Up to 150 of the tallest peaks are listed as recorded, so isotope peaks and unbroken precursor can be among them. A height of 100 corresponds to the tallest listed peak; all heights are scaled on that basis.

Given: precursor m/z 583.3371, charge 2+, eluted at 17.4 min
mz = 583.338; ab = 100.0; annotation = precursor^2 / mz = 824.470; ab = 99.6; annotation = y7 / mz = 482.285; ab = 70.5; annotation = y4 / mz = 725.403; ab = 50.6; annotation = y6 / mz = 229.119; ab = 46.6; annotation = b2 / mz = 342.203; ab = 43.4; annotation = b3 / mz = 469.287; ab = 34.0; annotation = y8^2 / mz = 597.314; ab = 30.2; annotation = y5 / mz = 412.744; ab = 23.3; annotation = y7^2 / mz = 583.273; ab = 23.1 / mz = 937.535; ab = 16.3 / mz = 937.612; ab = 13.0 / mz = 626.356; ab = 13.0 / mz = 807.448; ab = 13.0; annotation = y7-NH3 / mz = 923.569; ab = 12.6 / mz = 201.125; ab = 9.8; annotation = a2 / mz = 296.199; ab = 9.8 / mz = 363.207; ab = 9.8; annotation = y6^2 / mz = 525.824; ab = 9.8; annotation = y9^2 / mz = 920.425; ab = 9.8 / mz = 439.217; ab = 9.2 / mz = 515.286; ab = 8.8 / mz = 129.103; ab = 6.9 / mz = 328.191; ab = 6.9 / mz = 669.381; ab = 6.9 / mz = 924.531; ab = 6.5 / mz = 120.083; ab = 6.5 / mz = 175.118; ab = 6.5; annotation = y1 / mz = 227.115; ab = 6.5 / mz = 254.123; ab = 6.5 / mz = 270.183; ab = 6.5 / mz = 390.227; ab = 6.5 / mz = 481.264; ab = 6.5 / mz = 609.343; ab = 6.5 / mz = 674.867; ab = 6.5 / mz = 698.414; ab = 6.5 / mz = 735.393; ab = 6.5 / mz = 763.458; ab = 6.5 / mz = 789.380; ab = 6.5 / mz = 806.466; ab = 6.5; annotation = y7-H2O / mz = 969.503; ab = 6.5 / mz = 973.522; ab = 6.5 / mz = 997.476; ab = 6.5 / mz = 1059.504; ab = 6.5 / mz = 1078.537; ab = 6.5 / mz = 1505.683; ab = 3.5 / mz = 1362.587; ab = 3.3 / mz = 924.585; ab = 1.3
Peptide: DLIVKDHGIR [almost certain, 99%]
PTMs: none | Calculated monoisotopic mass: 1164.6615 Da | Share of listed intensity explained: 68% | Backbone bonds with an ion: 7 of 9 | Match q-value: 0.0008 | Order not fixed by the main ion series: H7-I9

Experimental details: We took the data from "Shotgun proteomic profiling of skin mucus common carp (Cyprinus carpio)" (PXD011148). The specimen is from Cyprinus carpio. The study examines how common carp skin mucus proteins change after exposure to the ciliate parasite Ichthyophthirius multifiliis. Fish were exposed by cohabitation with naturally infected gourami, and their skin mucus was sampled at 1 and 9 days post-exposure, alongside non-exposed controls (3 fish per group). The sample: material: skin mucus; treatment: non-exposed control; group: non-exposed control. Protein cleavage by trypsin. For these measurements the instrument was TripleTOF 5600.